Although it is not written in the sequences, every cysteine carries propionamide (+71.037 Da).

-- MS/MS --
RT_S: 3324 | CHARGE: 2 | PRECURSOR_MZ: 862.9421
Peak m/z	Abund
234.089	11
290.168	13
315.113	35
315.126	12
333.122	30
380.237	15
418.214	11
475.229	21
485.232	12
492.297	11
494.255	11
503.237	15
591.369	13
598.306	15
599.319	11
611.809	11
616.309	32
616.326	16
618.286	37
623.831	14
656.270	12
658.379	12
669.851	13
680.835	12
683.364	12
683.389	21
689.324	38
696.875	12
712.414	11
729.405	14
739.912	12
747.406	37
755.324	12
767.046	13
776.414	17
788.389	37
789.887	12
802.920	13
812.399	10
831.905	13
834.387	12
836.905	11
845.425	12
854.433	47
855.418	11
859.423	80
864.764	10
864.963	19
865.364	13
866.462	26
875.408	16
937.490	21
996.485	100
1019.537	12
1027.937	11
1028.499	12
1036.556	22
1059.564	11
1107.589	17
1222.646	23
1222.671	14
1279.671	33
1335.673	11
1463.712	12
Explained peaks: 618.286 -> y5+; 689.324 -> y6+; 788.389 -> y7+; 859.423 -> y8+; 996.485 -> y9+; 1222.646 -> y11+; 1279.671 -> y12+; 696.875 -> y13++; 747.406 -> y14++; 333.122 -> b3+; 616.309 -> b6+; 729.405 -> b7+; 866.462 -> b8+; 937.490 -> b9+; 1036.556 -> b10+; 1107.589 -> b11+; 1335.673 -> b13+; 789.887 -> b15++; 315.113 -> b3-H2O+; 598.306 -> b6-H2O+; 854.433 -> parent-NH3++
Assignment: CGTIGLIHAVANNQDK
Estimated confidence: 0.99
Alternatives: n/a
Molecular formula: C72H121N23O24S
Calculated mass: 1723.8676 Da
Error: +1.2 ppm
Backbone bonds with an ion: 12 of 15
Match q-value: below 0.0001
Protein: Ubiquitin carboxyl-terminal hydrolase isozyme L1 (UCHL1, P09936)
Position in protein: 90-105
Taxon: Homo sapiens
Precursor neutral mass: 1723.870 Da

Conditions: The material is from Homo sapiens. Conditions of this sample: material: cerebral cortex; clinical group: chronic traumatic encephalopathy; extract: sarkosyl-insoluble fraction. Protein digestion was performed with trypsin. Spectra were acquired on timsTOF Pro.